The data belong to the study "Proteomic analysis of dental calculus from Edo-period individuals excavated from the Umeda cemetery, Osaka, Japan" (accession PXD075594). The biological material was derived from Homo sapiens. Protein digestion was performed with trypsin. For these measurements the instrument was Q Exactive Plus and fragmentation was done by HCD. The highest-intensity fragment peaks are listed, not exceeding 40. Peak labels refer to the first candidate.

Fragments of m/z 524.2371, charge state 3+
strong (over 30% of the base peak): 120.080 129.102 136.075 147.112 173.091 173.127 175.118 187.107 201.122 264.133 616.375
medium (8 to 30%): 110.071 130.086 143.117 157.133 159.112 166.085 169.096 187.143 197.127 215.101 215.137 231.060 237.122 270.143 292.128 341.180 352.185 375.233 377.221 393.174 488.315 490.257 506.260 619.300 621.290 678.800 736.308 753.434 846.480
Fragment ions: {"a2": 187.107, "y1": 175.118, "y5": 616.375, "y6": 753.434, "y4": 488.315, "y3": 375.233, "y12^2": 736.308, "y6^2": 377.221, "y11^2": 678.800, "y10^2": 621.290, "imm(H)": 110.071, "b2": 215.101}
Candidates, best first:
1) VDN(+0.98)DEN(+0.98)EHQLSLR: 0.98
Error: -0.8 ppm
Share of listed intensity explained: 29%
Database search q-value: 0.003
Source protein: Nucleophosmin (NPM1, P06748)
Residues: 33-45
Stretches of unproven order: D4-E7, S11-L12